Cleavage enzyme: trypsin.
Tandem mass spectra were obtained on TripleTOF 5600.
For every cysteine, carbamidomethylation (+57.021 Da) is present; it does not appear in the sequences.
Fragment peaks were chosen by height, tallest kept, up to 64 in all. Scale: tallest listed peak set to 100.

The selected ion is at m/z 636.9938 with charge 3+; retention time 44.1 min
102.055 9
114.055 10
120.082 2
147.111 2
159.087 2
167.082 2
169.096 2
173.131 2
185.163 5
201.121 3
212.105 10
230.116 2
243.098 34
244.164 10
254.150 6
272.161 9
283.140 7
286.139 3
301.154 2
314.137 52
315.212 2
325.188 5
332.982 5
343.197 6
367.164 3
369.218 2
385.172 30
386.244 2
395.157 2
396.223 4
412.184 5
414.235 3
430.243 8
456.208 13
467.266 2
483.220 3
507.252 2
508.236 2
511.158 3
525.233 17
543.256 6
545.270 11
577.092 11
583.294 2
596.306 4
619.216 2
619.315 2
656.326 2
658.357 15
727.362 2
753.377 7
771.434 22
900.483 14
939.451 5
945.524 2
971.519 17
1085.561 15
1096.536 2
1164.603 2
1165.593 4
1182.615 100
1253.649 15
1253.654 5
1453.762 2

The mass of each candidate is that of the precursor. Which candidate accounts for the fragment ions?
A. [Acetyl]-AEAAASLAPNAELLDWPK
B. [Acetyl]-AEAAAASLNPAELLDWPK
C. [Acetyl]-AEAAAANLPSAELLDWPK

Best fit: A
Per candidate, the matched b and y ions number 19 for A, 16 for B and 14 for C.

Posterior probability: 0.99
Identified fragments:
Imm-E 102.055
b1 114.055
y1 147.111
internal AP 169.096
internal PN 212.105
b2 243.098
y2 244.164
internal ASL-H2O 254.150
internal ASL 272.161
internal APN 283.140
a3 286.139
b3 314.137
internal AASL 343.197
b4-H2O 367.164
b4 385.172
internal LAPN 396.223
internal PNAE 412.184
y3 430.243
b5 456.208
b6-H2O 525.233
y4 545.270
y10-NH3²⁺ 583.294
b7 656.326
y5 658.357
b8 727.362
y6 771.434
y7 900.483
y8 971.519
y9 1085.561
y10-H2O 1164.603
y10-NH3 1165.593
y10 1182.615
y11 1253.654
y13 1453.762